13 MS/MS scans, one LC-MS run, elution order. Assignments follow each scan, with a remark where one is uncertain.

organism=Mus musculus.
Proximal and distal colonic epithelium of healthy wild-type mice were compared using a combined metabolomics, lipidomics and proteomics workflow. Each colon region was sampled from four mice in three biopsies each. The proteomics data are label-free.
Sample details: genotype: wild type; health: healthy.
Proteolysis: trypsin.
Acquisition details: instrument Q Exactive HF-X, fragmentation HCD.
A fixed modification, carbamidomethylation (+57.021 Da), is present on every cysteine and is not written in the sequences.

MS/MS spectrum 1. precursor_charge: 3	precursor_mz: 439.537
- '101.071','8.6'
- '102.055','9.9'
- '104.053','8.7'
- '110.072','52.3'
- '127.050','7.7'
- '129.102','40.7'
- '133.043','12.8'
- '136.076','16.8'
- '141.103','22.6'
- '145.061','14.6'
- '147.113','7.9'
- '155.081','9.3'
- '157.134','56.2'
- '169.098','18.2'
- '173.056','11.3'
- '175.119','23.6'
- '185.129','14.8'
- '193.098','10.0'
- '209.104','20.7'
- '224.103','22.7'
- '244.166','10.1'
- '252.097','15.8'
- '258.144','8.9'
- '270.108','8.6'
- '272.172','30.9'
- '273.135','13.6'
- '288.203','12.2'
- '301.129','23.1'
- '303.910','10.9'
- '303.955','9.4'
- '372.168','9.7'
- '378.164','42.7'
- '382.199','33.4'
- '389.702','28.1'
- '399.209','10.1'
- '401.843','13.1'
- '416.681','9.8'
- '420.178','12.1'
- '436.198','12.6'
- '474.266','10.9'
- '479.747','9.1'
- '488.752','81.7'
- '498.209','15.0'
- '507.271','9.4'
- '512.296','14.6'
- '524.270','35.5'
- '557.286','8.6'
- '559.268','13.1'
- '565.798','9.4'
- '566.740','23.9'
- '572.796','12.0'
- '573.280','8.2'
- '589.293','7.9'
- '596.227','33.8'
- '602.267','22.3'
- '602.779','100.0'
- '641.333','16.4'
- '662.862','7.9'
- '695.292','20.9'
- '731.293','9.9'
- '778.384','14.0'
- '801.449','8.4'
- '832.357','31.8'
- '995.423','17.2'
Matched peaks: 175.119 -> y1 | 436.198 -> y3 | 596.227 -> y4 | 695.292 -> y5 | 832.357 -> y6 | 416.681 -> y6++ | 995.423 -> y7 | 498.209 -> y7++ | 566.740 -> y8++ | 378.164 -> y8+++ | 602.267 -> y9++ | 401.843 -> y9+++ | 185.129 -> b2 | 157.134 -> a2 | 372.168 -> int AHY | 110.072 -> imm(H) | 133.043 -> imm(C(cam)) | 136.076 -> imm(Y)
Candidates, best first: {"LAHYHVCCTR": "99%"}
Matched intensity: 34%; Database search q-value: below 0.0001; Species: Mus musculus
Probably co-isolated: DGPAPTHELSHR, charge 3, m/z 439.55; its peaks: 173.056 -> b2 | 270.108 -> b3 | 399.209 -> y3 | 512.296 -> y4 | 641.333 -> y5

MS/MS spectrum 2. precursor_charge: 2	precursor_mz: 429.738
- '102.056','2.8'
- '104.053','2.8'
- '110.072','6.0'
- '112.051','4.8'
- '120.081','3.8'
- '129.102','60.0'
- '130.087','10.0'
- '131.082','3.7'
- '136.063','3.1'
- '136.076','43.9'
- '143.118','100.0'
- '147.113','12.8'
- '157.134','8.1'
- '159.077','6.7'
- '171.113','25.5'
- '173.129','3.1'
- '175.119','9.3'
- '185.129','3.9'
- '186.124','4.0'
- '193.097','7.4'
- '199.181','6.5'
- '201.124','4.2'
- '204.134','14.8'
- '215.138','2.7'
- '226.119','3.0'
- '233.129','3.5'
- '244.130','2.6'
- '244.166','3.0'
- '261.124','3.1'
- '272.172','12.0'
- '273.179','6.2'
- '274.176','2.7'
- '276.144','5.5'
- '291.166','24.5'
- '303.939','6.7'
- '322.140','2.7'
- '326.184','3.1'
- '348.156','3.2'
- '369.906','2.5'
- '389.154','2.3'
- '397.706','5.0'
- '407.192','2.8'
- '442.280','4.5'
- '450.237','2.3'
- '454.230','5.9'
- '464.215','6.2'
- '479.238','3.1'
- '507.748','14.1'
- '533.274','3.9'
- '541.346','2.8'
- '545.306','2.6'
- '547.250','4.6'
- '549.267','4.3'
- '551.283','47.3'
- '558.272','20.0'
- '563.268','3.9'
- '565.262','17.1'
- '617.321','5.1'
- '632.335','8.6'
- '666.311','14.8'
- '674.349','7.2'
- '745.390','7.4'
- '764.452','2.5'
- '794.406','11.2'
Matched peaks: 175.119 -> y1 | 545.306 -> y4 | 674.349 -> y5 | 745.390 -> y6 | 185.129 -> b2 | 157.134 -> a2 | 102.056 -> imm(E)
Candidates, best first: {"LAEEQLR": "45%", "LALEQER": "10%", "ALEELQR": "5%", "something else": "40%"}
More than one sequence is compatible with the scan.
Probably co-isolated: AVTGYKDPYSGK, charge 3, m/z 429.22; its peaks: 147.113 -> y1 | 171.113 -> b2 | 204.134 -> y2 | 291.166 -> y3 | 454.230 -> y4 | 551.283 -> y5 | 666.311 -> y6 | 794.406 -> y7

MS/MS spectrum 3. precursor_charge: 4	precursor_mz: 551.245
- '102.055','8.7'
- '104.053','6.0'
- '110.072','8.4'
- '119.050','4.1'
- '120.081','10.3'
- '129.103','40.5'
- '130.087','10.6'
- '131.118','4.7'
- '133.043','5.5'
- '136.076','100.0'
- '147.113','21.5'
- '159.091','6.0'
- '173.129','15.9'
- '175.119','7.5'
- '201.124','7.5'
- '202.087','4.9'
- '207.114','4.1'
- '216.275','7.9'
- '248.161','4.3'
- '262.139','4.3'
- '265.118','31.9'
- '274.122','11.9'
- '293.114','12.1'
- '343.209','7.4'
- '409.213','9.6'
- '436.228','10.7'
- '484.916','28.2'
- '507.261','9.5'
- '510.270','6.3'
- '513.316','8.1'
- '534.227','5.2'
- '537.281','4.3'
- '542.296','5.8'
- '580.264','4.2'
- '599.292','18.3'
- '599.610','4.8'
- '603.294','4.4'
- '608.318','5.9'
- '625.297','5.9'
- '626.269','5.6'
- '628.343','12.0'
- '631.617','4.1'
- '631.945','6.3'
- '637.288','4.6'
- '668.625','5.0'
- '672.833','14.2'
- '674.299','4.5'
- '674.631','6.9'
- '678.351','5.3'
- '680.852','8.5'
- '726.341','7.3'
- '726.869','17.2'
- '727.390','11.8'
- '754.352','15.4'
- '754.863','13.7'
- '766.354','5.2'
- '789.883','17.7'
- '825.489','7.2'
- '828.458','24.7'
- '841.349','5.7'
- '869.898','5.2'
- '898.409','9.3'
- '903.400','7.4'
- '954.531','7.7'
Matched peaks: 147.113 -> y1 | 599.292 -> y10++ | 672.833 -> y11++ | 789.883 -> y13++ | 869.898 -> y14++ | 580.264 -> y14+++ | 898.409 -> y15++ | 637.288 -> y16+++ | 293.114 -> b2 | 129.103 -> y1-H2O | 130.087 -> y1-NH3 | 201.124 -> y2-NH3 | 265.118 -> a2 | 102.055 -> imm(E) | 110.072 -> imm(H) | 120.081 -> imm(F) | 133.043 -> imm(C(cam)) | 136.076 -> imm(Y)
Candidates, best first: {"YENGCAYFHEEEREGLAK": "90%"}
Matched intensity: 47%; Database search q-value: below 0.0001; Species: Mus musculus
Probably co-isolated: ICTVDGIPAR, charge 2, m/z 551.29; its peaks: 175.119 -> y1 | 274.122 -> b2 | 343.209 -> y3 | 513.316 -> y5 | 628.343 -> y6 | 828.458 -> y8

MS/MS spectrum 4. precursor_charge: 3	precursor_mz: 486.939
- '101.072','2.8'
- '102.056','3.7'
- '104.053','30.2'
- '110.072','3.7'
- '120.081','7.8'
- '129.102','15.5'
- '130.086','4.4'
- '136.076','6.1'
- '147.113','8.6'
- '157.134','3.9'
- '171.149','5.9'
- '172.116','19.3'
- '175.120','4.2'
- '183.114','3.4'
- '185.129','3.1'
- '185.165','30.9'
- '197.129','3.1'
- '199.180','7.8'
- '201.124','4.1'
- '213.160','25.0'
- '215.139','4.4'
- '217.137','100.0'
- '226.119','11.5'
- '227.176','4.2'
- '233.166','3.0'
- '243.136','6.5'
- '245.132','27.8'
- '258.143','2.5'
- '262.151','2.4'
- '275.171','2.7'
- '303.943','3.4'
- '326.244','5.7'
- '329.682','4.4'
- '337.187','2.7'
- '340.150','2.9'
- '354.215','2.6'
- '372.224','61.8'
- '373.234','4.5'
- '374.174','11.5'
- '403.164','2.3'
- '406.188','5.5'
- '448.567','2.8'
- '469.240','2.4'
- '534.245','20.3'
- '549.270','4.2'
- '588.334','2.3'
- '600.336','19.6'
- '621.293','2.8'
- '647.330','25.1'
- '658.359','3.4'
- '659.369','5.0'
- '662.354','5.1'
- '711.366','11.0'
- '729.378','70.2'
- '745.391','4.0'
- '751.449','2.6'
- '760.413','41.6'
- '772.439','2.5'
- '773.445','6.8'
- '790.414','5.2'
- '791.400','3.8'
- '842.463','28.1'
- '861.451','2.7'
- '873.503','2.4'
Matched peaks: 147.113 -> y1 | 549.270 -> y4 | 662.354 -> y5 | 791.400 -> y6 | 129.102 -> y1-H2O | 130.086 -> y1-NH3 | 101.072 -> imm(Q) | 102.056 -> imm(E)
Candidates, best first: {"LKQAQVEICELK": "90%"}
Matched intensity: 6%; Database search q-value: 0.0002; Species: Mus musculus
Probably co-isolated: VIIIQACR, charge 2, m/z 486.79; its peaks: 175.120 -> y1 | 213.160 -> b2 | 326.244 -> b3 | 406.188 -> y3 | 534.245 -> y4 | 647.330 -> y5 | 760.413 -> y6 | 873.503 -> y7

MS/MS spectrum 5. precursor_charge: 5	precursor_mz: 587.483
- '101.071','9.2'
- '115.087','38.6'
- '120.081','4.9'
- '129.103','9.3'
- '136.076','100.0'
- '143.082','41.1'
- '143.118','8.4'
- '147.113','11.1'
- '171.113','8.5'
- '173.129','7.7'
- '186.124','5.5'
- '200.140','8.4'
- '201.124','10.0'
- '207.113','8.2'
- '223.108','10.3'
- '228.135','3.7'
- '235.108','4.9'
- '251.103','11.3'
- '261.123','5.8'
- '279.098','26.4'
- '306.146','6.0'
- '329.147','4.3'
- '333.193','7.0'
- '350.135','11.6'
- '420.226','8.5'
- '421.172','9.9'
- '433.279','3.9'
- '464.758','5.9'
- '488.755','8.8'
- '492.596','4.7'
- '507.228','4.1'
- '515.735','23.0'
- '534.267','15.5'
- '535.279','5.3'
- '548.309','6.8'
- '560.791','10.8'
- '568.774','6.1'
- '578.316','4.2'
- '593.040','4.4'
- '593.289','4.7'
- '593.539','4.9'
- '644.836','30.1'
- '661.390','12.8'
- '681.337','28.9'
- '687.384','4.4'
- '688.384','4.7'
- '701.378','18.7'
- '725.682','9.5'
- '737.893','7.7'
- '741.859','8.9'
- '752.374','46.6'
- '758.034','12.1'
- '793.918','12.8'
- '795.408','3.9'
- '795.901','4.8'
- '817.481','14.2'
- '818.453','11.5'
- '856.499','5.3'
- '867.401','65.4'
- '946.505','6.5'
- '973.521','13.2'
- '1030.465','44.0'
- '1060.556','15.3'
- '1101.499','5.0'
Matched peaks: 741.859 -> y11++ | 725.682 -> y17+++ | 758.034 -> y18+++ | 251.103 -> b2 | 1030.465 -> y16-H2O++ | 223.108 -> a2 | 120.081 -> imm(F) | 136.076 -> imm(Y)
Candidates, best first: {"SYNVTPPPIEESHPYFHEIYSDRR": "60%", "something else": "40%"}
Probably co-isolated: AAYDAFNSWK, charge 2, m/z 586.77; its peaks: 143.082 -> b2 | 147.113 -> y1 | 306.146 -> b3 | 333.193 -> y2 | 420.226 -> y3 | 421.172 -> b4 | 534.267 -> y4 | 681.337 -> y5 | 752.374 -> y6 | 867.401 -> y7 | 1101.499 -> y9

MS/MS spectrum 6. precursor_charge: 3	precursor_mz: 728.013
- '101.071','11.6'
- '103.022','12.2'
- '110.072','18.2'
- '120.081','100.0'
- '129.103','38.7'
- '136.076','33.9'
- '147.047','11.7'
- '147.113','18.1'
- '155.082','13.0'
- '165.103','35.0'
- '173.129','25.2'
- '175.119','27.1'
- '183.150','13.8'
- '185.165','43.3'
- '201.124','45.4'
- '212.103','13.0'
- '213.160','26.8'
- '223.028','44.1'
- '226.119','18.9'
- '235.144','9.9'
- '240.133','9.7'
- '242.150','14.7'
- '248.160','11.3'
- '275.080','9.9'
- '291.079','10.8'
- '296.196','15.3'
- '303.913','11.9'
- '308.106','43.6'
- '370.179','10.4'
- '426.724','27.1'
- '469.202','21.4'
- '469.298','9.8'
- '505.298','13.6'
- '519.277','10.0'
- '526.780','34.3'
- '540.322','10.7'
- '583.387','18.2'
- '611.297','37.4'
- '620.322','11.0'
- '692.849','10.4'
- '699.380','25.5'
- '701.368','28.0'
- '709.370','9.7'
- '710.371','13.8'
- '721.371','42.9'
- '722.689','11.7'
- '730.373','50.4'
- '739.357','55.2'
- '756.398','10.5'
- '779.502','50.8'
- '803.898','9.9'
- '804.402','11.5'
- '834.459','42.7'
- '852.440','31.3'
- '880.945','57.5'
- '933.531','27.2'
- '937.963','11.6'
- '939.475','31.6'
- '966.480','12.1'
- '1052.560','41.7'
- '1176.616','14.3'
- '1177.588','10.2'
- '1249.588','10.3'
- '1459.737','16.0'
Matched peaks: 147.113 -> y1 | 540.322 -> y5 | 756.398 -> y7 | 1249.588 -> y11 | 1459.737 -> y13 | 730.373 -> y13++ | 803.898 -> y14++ | 880.945 -> y16++ | 937.963 -> y17++ | 308.106 -> b2 | 129.103 -> y1-H2O | 201.124 -> y2-NH3 | 426.724 -> y8-NH3++ | 721.371 -> y13-H2O++ | 110.072 -> imm(H) | 120.081 -> imm(F) | 136.076 -> imm(Y) | 804.402 -> y14++ isotope
Candidates, best first: {"FCNPGFPIGCYITDKGHAK": "90%"}
Matched intensity: 36%; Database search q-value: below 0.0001; Species: Mus musculus
Probably co-isolated: LVEKLPVPQNEVITDASVTK, charge 3, m/z 727.41; its peaks: 213.160 -> b2 | 248.160 -> y2 | 505.298 -> y5 | 620.322 -> y6 | 779.502 -> b7 | 834.459 -> y8 | 1176.616 -> y11

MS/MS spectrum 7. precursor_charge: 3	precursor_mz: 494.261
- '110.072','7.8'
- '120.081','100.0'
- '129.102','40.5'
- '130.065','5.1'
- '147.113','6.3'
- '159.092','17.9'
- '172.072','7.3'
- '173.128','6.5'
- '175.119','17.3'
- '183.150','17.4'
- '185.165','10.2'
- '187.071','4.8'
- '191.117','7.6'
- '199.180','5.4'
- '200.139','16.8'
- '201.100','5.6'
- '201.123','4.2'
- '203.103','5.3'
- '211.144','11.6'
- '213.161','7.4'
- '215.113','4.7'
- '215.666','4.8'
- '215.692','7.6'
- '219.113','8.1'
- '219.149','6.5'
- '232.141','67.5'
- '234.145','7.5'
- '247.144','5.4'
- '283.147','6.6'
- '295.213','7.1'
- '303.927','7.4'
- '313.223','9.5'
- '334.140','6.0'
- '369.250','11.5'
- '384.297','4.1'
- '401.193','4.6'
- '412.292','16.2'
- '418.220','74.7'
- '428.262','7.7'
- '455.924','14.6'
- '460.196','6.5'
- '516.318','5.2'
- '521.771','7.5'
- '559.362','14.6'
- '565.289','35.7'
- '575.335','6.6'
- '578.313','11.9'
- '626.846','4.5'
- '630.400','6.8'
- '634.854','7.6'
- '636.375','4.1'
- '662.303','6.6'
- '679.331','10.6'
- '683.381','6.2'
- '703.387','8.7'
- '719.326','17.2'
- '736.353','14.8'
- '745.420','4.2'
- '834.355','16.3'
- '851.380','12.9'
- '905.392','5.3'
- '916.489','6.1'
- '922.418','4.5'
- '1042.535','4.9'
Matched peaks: 175.119 -> y1 | 232.141 -> y2 | 418.220 -> y3 | 565.289 -> y4 | 283.147 -> y4++ | 679.331 -> y5 | 736.353 -> y6 | 851.380 -> y7 | 922.418 -> y8 | 200.139 -> b2 | 313.223 -> b3 | 412.292 -> b4 | 559.362 -> b5 | 630.400 -> b6 | 745.420 -> b7 | 916.489 -> b9 | 215.113 -> y2-NH3 | 401.193 -> y3-NH3 | 201.100 -> y3-NH3++ | 662.303 -> y5-NH3 | 719.326 -> y6-NH3 | 834.355 -> y7-NH3 | 905.392 -> y8-NH3 | 295.213 -> b3-H2O | 384.297 -> a4 | 172.072 -> int GN | 185.165 -> int IV-CO | 187.071 -> int AD | 191.117 -> int FA-CO | 213.161 -> int IV | 219.113 -> int FA | 219.149 -> int VF-CO | 247.144 -> int VF | 334.140 -> int FAD | 120.081 -> imm(F) | 159.092 -> imm(W)
Candidates, best first: {"AKIVFADGNFWGR": "98%"}
Matched intensity: 70%; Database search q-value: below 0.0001; Species: Mus musculus

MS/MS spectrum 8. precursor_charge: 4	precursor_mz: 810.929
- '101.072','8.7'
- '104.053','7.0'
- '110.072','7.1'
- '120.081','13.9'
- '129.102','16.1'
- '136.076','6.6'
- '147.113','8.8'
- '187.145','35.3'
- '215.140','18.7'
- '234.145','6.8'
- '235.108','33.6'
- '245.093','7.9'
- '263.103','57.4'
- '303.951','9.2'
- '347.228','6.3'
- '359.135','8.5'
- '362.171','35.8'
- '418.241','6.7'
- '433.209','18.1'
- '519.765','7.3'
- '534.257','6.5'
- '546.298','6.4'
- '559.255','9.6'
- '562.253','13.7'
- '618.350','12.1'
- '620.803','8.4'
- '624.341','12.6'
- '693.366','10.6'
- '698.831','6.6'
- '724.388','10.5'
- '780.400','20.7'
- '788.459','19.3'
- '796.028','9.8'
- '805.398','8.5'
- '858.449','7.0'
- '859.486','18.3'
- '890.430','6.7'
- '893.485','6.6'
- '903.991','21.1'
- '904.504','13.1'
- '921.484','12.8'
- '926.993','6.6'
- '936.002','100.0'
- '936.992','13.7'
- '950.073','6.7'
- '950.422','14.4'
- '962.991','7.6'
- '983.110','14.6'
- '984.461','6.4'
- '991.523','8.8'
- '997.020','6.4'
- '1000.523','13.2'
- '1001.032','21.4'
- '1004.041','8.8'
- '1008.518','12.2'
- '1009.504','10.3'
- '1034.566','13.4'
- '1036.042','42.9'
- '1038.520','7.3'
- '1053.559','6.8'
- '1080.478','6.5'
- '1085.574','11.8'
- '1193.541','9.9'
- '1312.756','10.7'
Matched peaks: 418.241 -> y4 | 546.298 -> y5 | 693.366 -> y6 | 780.400 -> y7 | 893.485 -> y8 | 1008.518 -> y9 | 1038.520 -> b9 | 519.765 -> b9++ | 620.803 -> b11++ | 101.072 -> imm(Q) | 104.053 -> imm(M) | 110.072 -> imm(H) | 120.081 -> imm(F)
Candidates, best first: {"KHLVESTNEMAPLKVWQLQDLSFQTAAR": "90%"}
Matched intensity: 13%; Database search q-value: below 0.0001; Species: Mus musculus

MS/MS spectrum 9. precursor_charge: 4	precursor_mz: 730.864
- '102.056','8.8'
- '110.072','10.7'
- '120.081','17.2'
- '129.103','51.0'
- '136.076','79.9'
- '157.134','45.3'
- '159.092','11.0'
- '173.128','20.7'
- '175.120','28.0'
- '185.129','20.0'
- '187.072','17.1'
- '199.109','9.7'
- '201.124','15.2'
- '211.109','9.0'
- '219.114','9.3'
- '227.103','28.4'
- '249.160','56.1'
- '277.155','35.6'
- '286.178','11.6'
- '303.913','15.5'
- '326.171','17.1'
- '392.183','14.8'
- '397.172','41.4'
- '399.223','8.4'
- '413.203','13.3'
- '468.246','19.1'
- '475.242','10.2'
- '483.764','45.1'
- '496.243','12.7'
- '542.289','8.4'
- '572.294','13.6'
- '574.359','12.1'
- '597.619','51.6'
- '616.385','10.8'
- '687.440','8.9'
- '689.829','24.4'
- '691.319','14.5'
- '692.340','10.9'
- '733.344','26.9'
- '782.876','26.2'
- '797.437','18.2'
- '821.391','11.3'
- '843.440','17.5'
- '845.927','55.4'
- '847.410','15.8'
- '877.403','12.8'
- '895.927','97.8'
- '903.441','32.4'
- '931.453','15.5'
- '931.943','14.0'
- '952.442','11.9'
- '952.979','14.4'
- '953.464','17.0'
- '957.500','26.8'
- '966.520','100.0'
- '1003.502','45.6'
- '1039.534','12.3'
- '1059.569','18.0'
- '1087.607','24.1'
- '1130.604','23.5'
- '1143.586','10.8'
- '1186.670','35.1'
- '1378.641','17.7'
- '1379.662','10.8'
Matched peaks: 175.120 -> y1 | 821.391 -> y7 | 952.442 -> y8 | 1378.641 -> y12 | 689.829 -> y12++ | 733.344 -> y13++ | 782.876 -> y14++ | 847.410 -> y15++ | 895.927 -> y16++ | 597.619 -> y16+++ | 931.453 -> y17++ | 797.437 -> b7 | 399.223 -> b7++ | 1059.569 -> b9 | 1130.604 -> b10 | 326.171 -> int PEV | 413.203 -> int PEVS | 102.056 -> imm(E) | 136.076 -> imm(Y)
Candidates, best first: {"KLGPCLQVYAPEVSPESIMECATGKR": "90%"}
Matched intensity: 33%; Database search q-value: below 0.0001; Species: Mus musculus
Probably co-isolated: AITVDPIRGNLYWTDWNR, charge 3, m/z 730.71; its peaks: 185.129 -> b2 | 286.178 -> b3 | 475.242 -> y3 | 691.319 -> y5 | 877.403 -> y6

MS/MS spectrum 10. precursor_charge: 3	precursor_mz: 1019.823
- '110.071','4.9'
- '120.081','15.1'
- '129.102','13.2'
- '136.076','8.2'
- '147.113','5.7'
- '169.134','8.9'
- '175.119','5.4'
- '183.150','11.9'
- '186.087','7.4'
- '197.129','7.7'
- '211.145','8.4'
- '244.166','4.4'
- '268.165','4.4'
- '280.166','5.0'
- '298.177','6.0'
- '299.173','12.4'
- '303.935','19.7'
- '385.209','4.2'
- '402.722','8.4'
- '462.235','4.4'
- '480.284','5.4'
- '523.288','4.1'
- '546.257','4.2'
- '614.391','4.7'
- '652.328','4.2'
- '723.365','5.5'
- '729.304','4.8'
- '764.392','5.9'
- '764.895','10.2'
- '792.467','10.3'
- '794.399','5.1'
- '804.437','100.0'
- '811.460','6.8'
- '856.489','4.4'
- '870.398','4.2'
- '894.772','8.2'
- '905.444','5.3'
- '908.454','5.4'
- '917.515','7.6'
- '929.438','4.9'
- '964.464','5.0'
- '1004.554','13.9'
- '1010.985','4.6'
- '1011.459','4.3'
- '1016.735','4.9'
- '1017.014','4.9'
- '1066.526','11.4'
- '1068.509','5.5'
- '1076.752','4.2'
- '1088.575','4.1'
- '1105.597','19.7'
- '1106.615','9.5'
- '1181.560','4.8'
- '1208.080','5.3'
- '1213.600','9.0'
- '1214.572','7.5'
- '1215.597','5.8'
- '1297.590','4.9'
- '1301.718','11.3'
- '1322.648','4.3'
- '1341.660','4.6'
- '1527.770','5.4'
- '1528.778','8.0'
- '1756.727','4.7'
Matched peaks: 175.119 -> y1 | 804.437 -> y6 | 402.722 -> y6++ | 917.515 -> y7 | 1004.554 -> y8 | 1105.597 -> y9 | 1301.718 -> y11 | 186.087 -> b2 | 299.173 -> b3 | 462.235 -> b4 | 905.444 -> b7 | 1181.560 -> b9 | 1756.727 -> b14 | 1088.575 -> y9-NH3 | 1527.770 -> y13-H2O | 1528.778 -> y13-NH3 | 764.392 -> y13-H2O++ | 764.895 -> y13-NH3++ | 169.134 -> int PV-CO | 183.150 -> int IP-CO | 197.129 -> int PV | 211.145 -> int IP | 280.166 -> int PVT-H2O | 298.177 -> int PVT | 385.209 -> int PVTS | 120.081 -> imm(F) | 136.076 -> imm(Y)
Candidates, best first: {"NALYKWEFEDSEEDPVTSIPYQLQR": "90%"}
Matched intensity: 58%; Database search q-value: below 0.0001; Species: Mus musculus

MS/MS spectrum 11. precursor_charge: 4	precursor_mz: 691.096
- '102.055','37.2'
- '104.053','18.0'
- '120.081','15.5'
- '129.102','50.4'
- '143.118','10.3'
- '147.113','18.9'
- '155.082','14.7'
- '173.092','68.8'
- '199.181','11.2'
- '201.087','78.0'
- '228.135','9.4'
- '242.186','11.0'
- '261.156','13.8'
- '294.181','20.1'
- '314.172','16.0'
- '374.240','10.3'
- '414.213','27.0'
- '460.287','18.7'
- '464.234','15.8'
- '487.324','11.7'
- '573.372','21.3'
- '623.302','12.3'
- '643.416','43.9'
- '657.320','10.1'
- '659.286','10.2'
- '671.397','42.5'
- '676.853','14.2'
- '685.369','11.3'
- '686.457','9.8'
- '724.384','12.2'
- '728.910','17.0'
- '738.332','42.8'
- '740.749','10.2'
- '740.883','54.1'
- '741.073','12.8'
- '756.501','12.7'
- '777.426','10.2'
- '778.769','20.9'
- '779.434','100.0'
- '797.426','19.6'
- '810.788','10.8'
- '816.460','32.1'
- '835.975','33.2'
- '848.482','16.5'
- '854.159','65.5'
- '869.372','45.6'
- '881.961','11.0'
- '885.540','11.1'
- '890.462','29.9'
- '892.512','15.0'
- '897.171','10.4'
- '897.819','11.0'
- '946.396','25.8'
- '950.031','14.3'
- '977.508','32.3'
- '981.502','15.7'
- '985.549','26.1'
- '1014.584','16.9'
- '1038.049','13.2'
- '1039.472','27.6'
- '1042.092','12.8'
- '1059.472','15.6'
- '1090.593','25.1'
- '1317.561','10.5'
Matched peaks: 147.113 -> y1 | 294.181 -> y2 | 623.302 -> y5 | 738.332 -> y6 | 869.372 -> y7 | 1039.472 -> y9 | 242.186 -> b2 | 676.853 -> b13++ | 740.883 -> b14++ | 797.426 -> b15++ | 890.462 -> b17++ | 129.102 -> y1-H2O | 102.055 -> imm(E) | 104.053 -> imm(M) | 120.081 -> imm(F)
Candidates, best first: {"LKTVLSANADHMAQIEGLMDDVDFK": "90%"}
Matched intensity: 28%; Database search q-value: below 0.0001; Species: Mus musculus
Probably co-isolated: KGDEVQCEIEELGVIINK, charge 3, m/z 691.69; its peaks: 261.156 -> y2 | 374.240 -> y3 | 487.324 -> y4 | 643.416 -> y6 | 657.320 -> b6 | 756.501 -> y7 | 885.540 -> y8 | 946.396 -> b8 | 1014.584 -> y9 | 1059.472 -> b9 | 1317.561 -> b11

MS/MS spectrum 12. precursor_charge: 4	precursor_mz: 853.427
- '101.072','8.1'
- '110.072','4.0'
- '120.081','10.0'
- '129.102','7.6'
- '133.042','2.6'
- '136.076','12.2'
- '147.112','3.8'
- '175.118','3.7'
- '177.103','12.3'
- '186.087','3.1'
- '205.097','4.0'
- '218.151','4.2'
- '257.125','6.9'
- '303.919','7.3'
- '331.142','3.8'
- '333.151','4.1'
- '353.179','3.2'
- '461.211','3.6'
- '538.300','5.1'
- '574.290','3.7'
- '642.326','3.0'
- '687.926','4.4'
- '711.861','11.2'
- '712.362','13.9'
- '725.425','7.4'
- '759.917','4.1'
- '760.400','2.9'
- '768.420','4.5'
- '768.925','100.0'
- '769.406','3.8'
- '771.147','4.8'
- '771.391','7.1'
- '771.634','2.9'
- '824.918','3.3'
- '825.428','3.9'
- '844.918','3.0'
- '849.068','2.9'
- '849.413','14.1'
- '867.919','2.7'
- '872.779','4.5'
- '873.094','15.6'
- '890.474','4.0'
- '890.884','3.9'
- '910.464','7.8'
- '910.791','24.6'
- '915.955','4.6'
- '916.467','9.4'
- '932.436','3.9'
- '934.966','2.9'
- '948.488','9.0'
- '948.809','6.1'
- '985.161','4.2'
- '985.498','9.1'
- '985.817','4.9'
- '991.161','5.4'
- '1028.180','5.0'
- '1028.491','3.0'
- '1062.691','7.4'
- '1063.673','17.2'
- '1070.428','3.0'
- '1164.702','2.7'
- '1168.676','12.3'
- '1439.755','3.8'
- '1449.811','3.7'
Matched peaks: 147.112 -> y1 | 186.087 -> b2 | 129.102 -> y1-H2O | 331.142 -> b3-H2O | 101.072 -> imm(Q) | 120.081 -> imm(F) | 136.076 -> imm(Y)
Candidates, best first: {"GQYQEKPPLPFTPGMEFSGAVLETGTDVSTVK": "60%", "something else": "40%"}

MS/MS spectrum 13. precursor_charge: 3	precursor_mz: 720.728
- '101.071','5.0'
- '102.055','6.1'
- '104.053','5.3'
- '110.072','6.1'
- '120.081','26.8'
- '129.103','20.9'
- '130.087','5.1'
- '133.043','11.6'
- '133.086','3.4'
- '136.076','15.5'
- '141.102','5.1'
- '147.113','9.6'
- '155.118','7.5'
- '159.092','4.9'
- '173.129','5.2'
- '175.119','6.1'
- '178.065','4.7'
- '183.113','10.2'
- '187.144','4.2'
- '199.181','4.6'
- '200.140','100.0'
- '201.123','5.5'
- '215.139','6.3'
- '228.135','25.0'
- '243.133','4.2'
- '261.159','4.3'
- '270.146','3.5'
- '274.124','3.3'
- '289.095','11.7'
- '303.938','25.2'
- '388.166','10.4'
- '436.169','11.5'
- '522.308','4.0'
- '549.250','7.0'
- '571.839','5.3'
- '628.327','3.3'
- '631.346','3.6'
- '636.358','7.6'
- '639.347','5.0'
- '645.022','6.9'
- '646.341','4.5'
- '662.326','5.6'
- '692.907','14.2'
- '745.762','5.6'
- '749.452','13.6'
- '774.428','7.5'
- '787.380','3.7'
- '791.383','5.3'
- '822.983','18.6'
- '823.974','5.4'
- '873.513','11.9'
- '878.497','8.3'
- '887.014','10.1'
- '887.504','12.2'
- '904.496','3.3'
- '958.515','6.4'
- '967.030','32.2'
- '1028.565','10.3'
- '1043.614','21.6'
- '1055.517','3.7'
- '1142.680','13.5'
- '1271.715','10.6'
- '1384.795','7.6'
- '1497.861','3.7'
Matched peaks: 147.113 -> y1 | 646.341 -> y5 | 774.428 -> y6 | 873.513 -> y7 | 1043.614 -> y9 | 522.308 -> y9++ | 1142.680 -> y10 | 571.839 -> y10++ | 1271.715 -> y11 | 636.358 -> y11++ | 1384.795 -> y12 | 692.907 -> y12++ | 749.452 -> y13++ | 822.983 -> y14++ | 887.014 -> y15++ | 967.030 -> y16++ | 645.022 -> y16+++ | 228.135 -> b2 | 388.166 -> b3 | 129.103 -> y1-H2O | 130.087 -> y1-NH3 | 628.327 -> y5-H2O | 878.497 -> y15-NH3++ | 958.515 -> y16-NH3++ | 200.140 -> a2 | 215.139 -> int LE-CO | 243.133 -> int LE | 261.159 -> int FL | 274.124 -> int IC | 289.095 -> int CQ | 436.169 -> int CQF | 549.250 -> int ICQF | 101.071 -> imm(Q) | 102.055 -> imm(E) | 120.081 -> imm(F) | 133.043 -> imm(C(cam))
Candidates, best first: {"NICQFLLEVGIVKEEQLK": "99%"}
Matched intensity: 72%; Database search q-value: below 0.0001; Species: Mus musculus